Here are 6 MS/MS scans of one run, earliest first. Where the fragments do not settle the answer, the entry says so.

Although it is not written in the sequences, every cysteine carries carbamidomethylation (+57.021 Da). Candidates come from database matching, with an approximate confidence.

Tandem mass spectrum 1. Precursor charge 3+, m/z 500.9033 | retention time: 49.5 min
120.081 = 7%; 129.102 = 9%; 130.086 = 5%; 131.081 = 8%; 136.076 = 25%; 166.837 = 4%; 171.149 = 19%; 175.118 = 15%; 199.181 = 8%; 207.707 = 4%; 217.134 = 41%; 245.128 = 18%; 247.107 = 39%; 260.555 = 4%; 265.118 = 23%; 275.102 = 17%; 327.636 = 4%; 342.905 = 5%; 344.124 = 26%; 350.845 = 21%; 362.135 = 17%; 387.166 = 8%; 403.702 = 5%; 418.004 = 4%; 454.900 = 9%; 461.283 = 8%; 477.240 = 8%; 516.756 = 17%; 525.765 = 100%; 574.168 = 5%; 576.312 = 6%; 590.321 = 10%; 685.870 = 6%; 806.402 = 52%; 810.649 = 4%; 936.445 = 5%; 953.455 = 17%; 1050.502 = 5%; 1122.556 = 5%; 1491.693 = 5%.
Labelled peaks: immonium F = 120.081; immonium Y = 136.076; y1 = 175.118; int PF-CO = 217.134; int PF = 245.128; a2 = 265.118; b2-H2O = 275.102; b3-H2O = 362.135; y7^2+ = 403.702; y4 = 461.283; y8^2+ = 477.240; y9-H2O^2+ = 516.756; y9^2+ = 525.765; y5 = 590.321; y7 = 806.402; y8-NH3 = 936.445; y8 = 953.455; y9 = 1050.502
Interpretation: EYSAPFSEEASKR - 99%

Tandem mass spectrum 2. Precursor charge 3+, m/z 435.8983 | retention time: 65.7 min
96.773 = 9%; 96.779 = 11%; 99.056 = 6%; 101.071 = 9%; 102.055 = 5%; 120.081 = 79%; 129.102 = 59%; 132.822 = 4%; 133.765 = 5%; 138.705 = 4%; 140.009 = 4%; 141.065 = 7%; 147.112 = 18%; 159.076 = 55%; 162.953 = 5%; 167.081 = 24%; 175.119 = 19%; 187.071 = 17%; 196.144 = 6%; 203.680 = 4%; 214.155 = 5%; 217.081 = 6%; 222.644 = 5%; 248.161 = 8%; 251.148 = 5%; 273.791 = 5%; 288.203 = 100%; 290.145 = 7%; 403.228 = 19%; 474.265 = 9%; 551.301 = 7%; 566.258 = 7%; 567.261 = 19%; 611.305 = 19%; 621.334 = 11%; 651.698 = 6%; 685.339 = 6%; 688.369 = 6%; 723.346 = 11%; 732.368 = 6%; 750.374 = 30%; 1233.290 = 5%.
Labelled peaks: immonium Q = 101.071; immonium E = 102.055; immonium F = 120.081; a2 = 159.076; y1 = 175.119; b2 = 187.071; y2 = 288.203; y3 = 403.228; y4 = 474.265; y9-H2O^2+ = 551.301; y5 = 621.334; y6-H2O = 732.368; y6 = 750.374
Interpretation: DAQIKEFADLR - 99%

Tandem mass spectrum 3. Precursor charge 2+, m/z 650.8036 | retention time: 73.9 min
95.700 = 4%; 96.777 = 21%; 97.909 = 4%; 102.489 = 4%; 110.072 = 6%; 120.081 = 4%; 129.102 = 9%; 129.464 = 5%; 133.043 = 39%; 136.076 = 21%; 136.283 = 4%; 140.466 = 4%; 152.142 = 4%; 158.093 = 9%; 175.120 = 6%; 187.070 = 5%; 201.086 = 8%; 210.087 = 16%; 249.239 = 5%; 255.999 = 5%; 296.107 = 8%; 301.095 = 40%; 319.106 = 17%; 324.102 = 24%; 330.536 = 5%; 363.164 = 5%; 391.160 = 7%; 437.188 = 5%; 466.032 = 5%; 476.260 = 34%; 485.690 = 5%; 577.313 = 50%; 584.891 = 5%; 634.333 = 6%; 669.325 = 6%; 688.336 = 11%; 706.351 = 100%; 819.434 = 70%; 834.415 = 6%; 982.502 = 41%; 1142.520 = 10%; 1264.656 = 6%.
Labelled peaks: immonium F = 120.081; immonium C(cam) = 133.043; immonium Y = 136.076; y1-NH3 = 158.093; y1 = 175.120; int CY-CO = 296.107; b3-H2O = 301.095; b3 = 319.106; int CY = 324.102; int CYI = 437.188; y4 = 476.260; y5 = 577.313; y6-H2O = 688.336; y6 = 706.351; y7 = 819.434; y8 = 982.502; y9 = 1142.520
Interpretation: GTCYIETPFGR - 99%

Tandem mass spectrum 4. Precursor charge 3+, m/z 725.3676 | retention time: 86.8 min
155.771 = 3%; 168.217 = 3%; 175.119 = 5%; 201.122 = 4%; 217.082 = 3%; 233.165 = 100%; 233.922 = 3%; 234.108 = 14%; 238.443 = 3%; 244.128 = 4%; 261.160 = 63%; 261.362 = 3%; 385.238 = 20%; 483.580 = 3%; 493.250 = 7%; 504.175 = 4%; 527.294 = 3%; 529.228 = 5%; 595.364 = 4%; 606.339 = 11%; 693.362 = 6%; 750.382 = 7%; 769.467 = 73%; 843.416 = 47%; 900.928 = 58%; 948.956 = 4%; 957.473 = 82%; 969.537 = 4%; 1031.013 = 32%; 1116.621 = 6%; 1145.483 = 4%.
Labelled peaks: y1 = 175.119; a2 = 233.165; b2 = 261.160; y6^2+ = 385.238; int MEQD = 504.175; y11^2+ = 693.362; y12^2+ = 750.382; y6 = 769.467; y14^2+ = 843.416; y15^2+ = 900.928; y16-NH3^2+ = 948.956; y16^2+ = 957.473; y17^2+ = 1031.013
Interpretation: IFIDGENIMEQDPVELRR - 90%

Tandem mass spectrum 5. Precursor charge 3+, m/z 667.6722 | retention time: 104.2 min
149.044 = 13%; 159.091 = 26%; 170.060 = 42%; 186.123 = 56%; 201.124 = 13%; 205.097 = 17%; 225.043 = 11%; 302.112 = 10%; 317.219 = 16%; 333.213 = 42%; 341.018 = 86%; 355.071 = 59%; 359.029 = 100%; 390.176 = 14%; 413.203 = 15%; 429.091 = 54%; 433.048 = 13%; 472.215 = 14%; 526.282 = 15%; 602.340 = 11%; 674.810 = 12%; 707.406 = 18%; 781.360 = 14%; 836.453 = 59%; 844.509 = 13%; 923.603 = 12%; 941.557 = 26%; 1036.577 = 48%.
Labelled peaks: b2 = 205.097; y3 = 333.213; b4 = 390.176; b5-NH3 = 472.215; y6 = 707.406; y7 = 836.453; y9 = 1036.577
Interpretation: FGGQVLDTM(ox)SIENFISVK - 90%

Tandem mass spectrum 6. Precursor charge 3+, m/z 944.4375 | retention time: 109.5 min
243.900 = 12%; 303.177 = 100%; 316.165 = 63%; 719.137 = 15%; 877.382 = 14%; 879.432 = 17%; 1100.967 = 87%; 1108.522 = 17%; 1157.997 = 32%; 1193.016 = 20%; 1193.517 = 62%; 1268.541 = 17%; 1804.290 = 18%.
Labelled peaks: y2 = 303.177; b3-H2O = 316.165; y7 = 879.432; y18^2+ = 1100.967; y20^2+ = 1193.016
Interpretation: FSVLALGDSSYEFFCQTGKEFDQR - 60%

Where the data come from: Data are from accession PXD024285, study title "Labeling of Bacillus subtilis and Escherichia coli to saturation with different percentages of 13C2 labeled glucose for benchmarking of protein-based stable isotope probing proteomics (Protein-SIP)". Organisms in this study: Escherichia coli and Bacillus subtilis subsp. subtilis 6051-HGW. Sample conditions: strain: ATCC 6051; material: cells; medium: Bacillus minimal medium with glucose; treatment: glucose-2-13C labeling; dose: 0% 13C2 glucose (natural abundance). Enzymatic digestion was performed using trypsin. Measured on Q Exactive Plus (HCD).